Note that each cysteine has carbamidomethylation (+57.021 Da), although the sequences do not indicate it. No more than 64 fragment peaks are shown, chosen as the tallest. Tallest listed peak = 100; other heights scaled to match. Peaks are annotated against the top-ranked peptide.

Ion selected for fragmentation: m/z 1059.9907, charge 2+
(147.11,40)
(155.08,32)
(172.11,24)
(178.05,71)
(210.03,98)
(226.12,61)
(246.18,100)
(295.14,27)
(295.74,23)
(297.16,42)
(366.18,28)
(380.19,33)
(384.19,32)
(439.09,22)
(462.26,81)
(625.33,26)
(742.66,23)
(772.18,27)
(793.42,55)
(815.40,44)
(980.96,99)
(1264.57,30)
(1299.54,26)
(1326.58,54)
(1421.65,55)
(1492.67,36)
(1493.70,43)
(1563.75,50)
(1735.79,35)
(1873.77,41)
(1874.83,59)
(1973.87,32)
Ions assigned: none made
Proposed sequence: unassigned

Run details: The study covers Leishmania tarentolae and Trypanosoma cruzi cruzi. The peptides come from proteins digested with trypsin. The measurements were made on Q Exactive.